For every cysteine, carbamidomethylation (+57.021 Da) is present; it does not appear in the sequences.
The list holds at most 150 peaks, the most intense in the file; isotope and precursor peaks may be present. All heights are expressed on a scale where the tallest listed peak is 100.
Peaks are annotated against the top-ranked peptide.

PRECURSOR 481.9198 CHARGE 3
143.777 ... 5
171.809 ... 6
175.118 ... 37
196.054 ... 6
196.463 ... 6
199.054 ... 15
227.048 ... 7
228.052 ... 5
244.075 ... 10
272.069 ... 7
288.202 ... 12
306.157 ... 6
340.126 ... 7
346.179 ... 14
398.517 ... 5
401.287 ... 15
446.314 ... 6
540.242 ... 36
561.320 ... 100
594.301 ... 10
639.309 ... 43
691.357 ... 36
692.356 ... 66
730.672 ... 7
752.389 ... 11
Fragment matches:
175.118,y1 +R
288.202,y2 +L
401.287,y3 +I
561.320,y4 +C
692.356,y5 +M
540.242,b5
639.309,b6 +V
752.389,b7 +L
340.126,int HSD
Possible peptides:
  SLHSDVLMCILR [near certain, 99%]
Molecular formula: C61H106N18O18S2; Calculated monoisotopic mass: 1442.7374 Da; Precursor mass error: +0.1 ppm; Explained intensity: 68%; Bonds covered: 7 of 11; Protein: RNA helicase (let-355, O01598); Taxon: Caenorhabditis elegans; Observed mass: 1442.738 Da

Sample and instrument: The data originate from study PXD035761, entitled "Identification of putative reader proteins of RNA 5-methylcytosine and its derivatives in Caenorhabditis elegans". The material is from Caenorhabditis elegans. Sample details: material: whole worm lysate, RNA bait pulldown; time: gravid adult; medium: NGM plates with E. coli HB101. Protease for the digest: trypsin. Instrument | Q Exactive. The software merged each recognised isotope cluster into one peak at charge 1.